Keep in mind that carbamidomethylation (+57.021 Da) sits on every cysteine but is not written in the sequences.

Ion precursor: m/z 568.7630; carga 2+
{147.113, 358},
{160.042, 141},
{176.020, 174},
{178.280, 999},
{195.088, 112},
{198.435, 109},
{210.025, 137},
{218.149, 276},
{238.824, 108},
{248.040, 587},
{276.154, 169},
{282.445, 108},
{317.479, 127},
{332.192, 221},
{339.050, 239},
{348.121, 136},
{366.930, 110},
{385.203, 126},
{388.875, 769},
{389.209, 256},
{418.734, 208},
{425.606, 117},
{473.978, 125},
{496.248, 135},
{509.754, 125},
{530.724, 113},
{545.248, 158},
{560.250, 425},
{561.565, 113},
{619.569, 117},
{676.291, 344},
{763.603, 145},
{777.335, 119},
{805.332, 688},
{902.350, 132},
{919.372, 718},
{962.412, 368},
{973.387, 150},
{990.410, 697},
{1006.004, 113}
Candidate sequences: {"RQEMMENAK": "firm"}
Calculated monoisotopic mass: 1135.5114 Da
Mass error: +0.0 ppm
Bond coverage: 5 of 8
Neutral mass: 1135.511 Da
Order not fixed by the main ion series: R1-M4
Interpreted peaks:
{147.113, 358} = y1,
{160.042, 141} = ?,
{176.020, 174} = ?,
{178.280, 999} = ?,
{195.088, 112} = ?,
{198.435, 109} = ?,
{210.025, 137} = ?,
{218.149, 276} = y2,
{238.824, 108} = ?,
{248.040, 587} = ?,
{276.154, 169} = ?,
{282.445, 108} = ?,
{317.479, 127} = ?,
{332.192, 221} = y3,
{339.050, 239} = ?,
{348.121, 136} = ?,
{366.930, 110} = ?,
{385.203, 126} = ?,
{388.875, 769} = ?,
{389.209, 256} = ?,
{418.734, 208} = ?,
{425.606, 117} = ?,
{473.978, 125} = ?,
{496.248, 135} = ?,
{509.754, 125} = ?,
{530.724, 113} = ?,
{545.248, 158} = b4,
{560.250, 425} = prec-NH3(2+),
{561.565, 113} = ?,
{619.569, 117} = ?,
{676.291, 344} = b5,
{763.603, 145} = ?,
{777.335, 119} = a6,
{805.332, 688} = b6,
{902.350, 132} = b7-NH3,
{919.372, 718} = b7,
{962.412, 368} = y8-H2O,
{973.387, 150} = b8-NH3,
{990.410, 697} = b8,
{1006.004, 113} = ?

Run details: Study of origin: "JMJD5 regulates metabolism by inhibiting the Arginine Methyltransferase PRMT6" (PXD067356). Species listed for the study: Homo sapiens and Mus musculus. Experimental condition: genotype: JMJD5 catalytically dead mutant. Proteins were subjected to digestion with trypsin. Measured on Orbitrap Fusion Lumos (HCD).